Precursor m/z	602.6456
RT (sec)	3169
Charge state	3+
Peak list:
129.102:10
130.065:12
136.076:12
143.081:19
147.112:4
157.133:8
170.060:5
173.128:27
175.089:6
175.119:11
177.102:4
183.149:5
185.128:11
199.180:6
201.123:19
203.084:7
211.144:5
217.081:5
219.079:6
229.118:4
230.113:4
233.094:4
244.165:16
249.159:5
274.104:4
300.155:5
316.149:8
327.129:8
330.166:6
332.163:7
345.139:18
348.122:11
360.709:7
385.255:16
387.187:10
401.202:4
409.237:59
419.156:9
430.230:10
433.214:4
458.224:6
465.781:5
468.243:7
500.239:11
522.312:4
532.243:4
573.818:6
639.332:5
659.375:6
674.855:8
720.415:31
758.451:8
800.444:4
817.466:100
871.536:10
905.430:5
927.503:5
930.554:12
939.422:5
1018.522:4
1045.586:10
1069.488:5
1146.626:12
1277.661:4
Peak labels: 175.119 (y1 +R), 385.255 (y3 +PI), 522.312 (y4 +H), 720.415 (y6 +PT), 360.709 (y6(2+)), 817.466 (y7 +P), 409.237 (y7(2+)), 930.554 (y8 +L), 465.781 (y8(2+)), 1045.586 (y9 +D), 1146.626 (y10 +T), 573.818 (y10(2+)), 1277.661 (y11 +M), 639.332 (y11(2+)), 674.855 (y12(2+) +A), 143.081 (b2 +AA), 230.113 (b3 +S), 345.139 (b4 +D), 458.224 (b5 +I), 800.444 (y7-NH3), 327.129 (b4-H2O), 430.230 (a5), 157.133 (int(IA-CO)), 175.089 (int(AM-CO)), 183.149 (int(LP-CO)), 185.128 (int(IA)), 201.123 (int(DI-CO)), 203.084 (int(AM)), 211.144 (int(LP)), 217.081 (int(TD)), 229.118 (int(DI)), 233.094 (int(MT)), 274.104 (int(ASD)), 300.155 (int(DIA)), 316.149 (int(SDI)), 330.166 (int(TDL)), 348.122 (int(MTD)), 387.187 (int(ASDI)), 419.156 (int(AMTD))
Best candidate: AASDIAMTDLPPTHPIR, probability 99%
Elemental formula: C78H128N22O25S
Precursor error: +0.4 ppm
From protein: 14-3-3 protein epsilon (100114066, A0A7M7H8P9)
Position in protein: 154-170
Precursor neutral mass: 1804.915 Da
Order not fixed by the main ion series: P12-T13, P15-I16

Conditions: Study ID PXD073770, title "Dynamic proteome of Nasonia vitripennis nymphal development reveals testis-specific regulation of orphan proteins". Derived from Nasonia vitripennis. Protease for the digest: trypsin. For these measurements the instrument was Q Exactive HF.